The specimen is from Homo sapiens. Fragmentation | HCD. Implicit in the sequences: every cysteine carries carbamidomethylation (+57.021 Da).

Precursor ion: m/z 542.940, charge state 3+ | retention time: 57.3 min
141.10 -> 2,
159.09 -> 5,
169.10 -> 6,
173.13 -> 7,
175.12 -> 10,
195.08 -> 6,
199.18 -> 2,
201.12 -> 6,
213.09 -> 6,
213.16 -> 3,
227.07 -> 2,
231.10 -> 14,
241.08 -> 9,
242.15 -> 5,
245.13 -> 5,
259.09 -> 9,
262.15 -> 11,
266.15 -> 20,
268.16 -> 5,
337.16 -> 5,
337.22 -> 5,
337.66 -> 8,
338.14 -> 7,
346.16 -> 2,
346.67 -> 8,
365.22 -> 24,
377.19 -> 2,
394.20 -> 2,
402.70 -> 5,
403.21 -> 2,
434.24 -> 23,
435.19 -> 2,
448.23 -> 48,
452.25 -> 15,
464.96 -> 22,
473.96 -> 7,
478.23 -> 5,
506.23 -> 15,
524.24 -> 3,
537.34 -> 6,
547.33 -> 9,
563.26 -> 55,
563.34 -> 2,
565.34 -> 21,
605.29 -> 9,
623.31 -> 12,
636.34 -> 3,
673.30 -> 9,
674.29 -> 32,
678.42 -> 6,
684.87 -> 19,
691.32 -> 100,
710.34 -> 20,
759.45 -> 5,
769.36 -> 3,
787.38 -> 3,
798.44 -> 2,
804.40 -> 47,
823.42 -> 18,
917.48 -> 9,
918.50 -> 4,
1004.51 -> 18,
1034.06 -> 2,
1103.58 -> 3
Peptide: EEPPAVSLLQDWSR
Posterior probability: 0.90
Chemical formula: C72H111N19O24
Theoretical neutral mass: 1625.8049 Da
Species: Homo sapiens
Order not shown by the fragments: P4-A5
Assigned peaks: 175.12 y1, 262.15 y2, 448.23 y3, 563.26 y4, 691.32 y5, 346.16 y5^2, 804.40 y6, 402.70 y6^2, 917.48 y7, 1004.51 y8, 1103.58 y9, 636.34 y11^2, 684.87 y12^2, 259.09 b2, 524.24 b5, 623.31 b6, 710.34 b7, 823.42 b8, 245.13 y2-NH3, 673.30 y5-H2O, 674.29 y5-NH3, 337.16 y5-H2O^2, 787.38 y6-NH3, 394.20 y6-NH3^2, 241.08 b2-H2O, 338.14 b3-H2O, 435.19 b4-H2O, 506.23 b5-H2O, 605.29 b6-H2O, 918.50 b9-H2O, 231.10 a2, 141.10 internal PA-CO, 169.10 internal PA, 173.13 internal SL-CO, 201.12 internal SL, 242.15 internal LQ, 266.15 internal PPA, 268.16 internal PAV, 365.22 internal PPAV, 452.25 internal PPAVS, 565.34 internal PPAVSL, 159.09 imm W